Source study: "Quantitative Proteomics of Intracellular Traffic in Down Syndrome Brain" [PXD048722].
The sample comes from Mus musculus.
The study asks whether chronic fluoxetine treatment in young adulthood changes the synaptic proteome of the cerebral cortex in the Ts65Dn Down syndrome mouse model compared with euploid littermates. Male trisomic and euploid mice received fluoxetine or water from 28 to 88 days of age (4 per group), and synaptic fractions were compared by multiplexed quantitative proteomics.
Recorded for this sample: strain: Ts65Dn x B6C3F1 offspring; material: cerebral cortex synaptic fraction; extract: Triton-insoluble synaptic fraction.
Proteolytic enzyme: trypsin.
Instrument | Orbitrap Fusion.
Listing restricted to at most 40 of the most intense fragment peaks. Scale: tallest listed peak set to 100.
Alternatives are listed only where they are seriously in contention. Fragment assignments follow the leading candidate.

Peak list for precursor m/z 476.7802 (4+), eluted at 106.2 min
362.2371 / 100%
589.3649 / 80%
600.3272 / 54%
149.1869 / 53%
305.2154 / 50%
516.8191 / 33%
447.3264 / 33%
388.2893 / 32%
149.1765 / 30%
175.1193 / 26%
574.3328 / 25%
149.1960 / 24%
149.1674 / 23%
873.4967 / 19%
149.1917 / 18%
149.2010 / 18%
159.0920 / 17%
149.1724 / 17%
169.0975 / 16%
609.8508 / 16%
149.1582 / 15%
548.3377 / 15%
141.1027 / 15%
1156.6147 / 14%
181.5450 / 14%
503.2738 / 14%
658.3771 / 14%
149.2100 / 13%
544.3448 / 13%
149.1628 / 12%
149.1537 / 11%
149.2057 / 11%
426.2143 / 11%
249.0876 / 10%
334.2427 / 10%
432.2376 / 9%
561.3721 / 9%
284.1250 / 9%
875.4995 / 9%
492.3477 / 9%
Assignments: 175.1193 y1 +R, 432.2376 y3 +WA, 503.2738 y4 +A, 600.3272 y5 +P, 516.8191 y6++ +K(+304.21), 574.3328 y7++ +D, 609.8508 y8++ +A, 658.3771 y9++ +P, 362.2371 b1 +(+304.21)-G, 589.3649 b3 +IN, 334.2427 a1, 447.3264 a2, 561.3721 a3, 141.1027 PA-CO internal, 169.0975 PA internal, 284.1250 PAD internal, 426.2143 PAWA internal, 548.3377 DK(+304.21) internal, 159.0920 W immonium, 305.2154 intact tag
Proposed peptides:
1. (+304.21)-GINPADK(+304.21)PAWAR (99%)
Elemental formula: C74[13C]14H140N20[15N]4O22
Theoretical neutral mass: 1903.0925 Da
Precursor error: -0.4 ppm
Share of listed intensity explained: 60%
Protein: Misshapen-like kinase 1 (Mink1, Q9JM52)
Residues: 512-523
Measured neutral mass: 1903.092 Da
Residues the ladder does not order: I2-N3, W10-A11